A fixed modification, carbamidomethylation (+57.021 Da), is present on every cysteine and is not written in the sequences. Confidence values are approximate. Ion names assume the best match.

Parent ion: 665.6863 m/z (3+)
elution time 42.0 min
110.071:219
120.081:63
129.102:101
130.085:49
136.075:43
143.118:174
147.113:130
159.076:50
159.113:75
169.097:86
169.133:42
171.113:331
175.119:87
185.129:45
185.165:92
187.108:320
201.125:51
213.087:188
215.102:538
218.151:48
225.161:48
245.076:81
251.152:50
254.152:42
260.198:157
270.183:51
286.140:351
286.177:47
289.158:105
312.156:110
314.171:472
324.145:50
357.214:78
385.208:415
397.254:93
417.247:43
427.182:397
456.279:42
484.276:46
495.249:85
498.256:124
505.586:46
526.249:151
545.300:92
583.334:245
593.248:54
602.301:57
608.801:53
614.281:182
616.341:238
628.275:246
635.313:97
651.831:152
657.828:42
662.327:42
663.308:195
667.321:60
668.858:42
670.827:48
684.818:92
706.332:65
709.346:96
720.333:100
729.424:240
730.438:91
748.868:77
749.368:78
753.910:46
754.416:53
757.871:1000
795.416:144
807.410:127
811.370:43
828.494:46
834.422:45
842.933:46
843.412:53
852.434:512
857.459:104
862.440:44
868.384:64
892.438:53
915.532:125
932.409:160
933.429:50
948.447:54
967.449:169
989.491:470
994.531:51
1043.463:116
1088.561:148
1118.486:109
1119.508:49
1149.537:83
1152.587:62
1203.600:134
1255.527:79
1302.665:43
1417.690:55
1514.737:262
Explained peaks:
  110.071 immonium H
  129.102 y(1)-H2O
  130.085 y(1)-NH3
  147.113 y(1)
  159.076 b(2)
  201.125 y(2)-NH3
  218.151 y(2)
  254.152 b(3)-H2O
  417.247 y(4)
  545.300 y(5)
  616.341 y(6)
  729.424 y(7)
  811.370 b(8)
  828.494 y(8)
  862.440 y(17)^2+
  868.384 b(9)
  915.532 y(9)
  967.449 b(10)
  1149.537 b(12)-H2O
Best match: GTLSDEHAGVISVLAQQAAK
Conf.: probable
Modified residues: none; Precursor mass error: -3.1 ppm; Share of listed intensity explained: 14%; Bond coverage: 13 of 19; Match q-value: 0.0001; From protein: Ragulator complex protein LAMTOR5 (LAMTOR5, Q3SZ68); Location: 35-54; Species: Bos taurus
Likely interfering peptide: VDVAVPDVDVHGPDWHLK, charge 3, m/z 666.67; its peaks: b(2) 215.102, y(2) 260.198, b(3) 314.171, b(4) 385.208, y(3) 397.254, b(5) 484.276, y(4) 583.334, y(6) 795.416, y(7) 852.434, y(8) 989.491, y(9) 1088.561, b(12) 1203.600, y(11) 1302.665, y(12) 1417.690, y(13) 1514.737

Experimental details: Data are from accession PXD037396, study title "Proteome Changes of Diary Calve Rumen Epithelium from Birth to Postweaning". Species of origin: Bos taurus. Digest: trypsin. Instrument: Q Exactive HF, HCD.